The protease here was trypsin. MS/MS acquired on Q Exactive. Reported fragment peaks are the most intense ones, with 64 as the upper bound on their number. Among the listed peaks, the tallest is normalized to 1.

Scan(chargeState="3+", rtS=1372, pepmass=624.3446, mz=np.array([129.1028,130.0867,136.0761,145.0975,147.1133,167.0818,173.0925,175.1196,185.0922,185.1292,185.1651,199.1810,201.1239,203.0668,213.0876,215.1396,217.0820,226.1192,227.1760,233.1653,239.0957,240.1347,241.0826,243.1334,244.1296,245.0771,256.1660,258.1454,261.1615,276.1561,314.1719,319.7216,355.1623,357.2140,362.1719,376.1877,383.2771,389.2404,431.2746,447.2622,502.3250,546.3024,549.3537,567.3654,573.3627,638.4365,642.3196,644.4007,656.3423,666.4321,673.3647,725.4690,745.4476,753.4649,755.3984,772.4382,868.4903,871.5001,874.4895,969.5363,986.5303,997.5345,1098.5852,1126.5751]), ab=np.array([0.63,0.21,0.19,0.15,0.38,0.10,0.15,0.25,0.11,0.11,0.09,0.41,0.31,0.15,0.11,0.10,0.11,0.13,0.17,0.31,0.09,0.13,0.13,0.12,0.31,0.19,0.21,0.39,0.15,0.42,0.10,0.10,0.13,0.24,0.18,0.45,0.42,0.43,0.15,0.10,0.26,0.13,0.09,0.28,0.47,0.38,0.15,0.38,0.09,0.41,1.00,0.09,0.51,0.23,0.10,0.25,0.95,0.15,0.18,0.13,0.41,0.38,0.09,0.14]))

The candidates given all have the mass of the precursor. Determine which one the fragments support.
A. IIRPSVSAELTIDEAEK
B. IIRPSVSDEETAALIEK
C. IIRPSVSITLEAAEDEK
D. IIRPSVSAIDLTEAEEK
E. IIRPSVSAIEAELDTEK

Candidate B. Matched b and y ions by option: 7 for A, 16 for B, 7 for C, 7 for D and 7 for E.

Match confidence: near certain
Assignments: y1-H2O+ 129.1028 | y1-NH3+ 130.0867 | internal TA-CO 145.0975 | y1+ 147.1133 | internal PS-H2O 167.0818 | internal TA 173.0925 | internal PS 185.0922 | internal AL 185.1292 | a2+ 199.1810 | internal SD 203.0668 | internal IE-CO 215.1396 | internal DE-CO 217.0820 | internal TAA-H2O 226.1192 | b2+ 227.1760 | internal IE 243.1334 | internal TAA 244.1296 | internal DE 245.0771 | internal AAL 256.1660 | y2-H2O+ 258.1454 | y2+ 276.1561 | internal TAAL 357.2140 | b3+ 383.2771 | y3+ 389.2404 | y4+ 502.3250 | b5-H2O+ 549.3537 | b5+ 567.3654 | y5+ 573.3627 | a6+ 638.4365 | y6+ 644.4007 | b6+ 666.4321 | a7+ 725.4690 | y7+ 745.4476 | b7+ 753.4649 | b8+ 868.4903 | y8+ 874.4895 | a9+ 969.5363 | b9+ 997.5345 | a10+ 1098.5852 | b10+ 1126.5751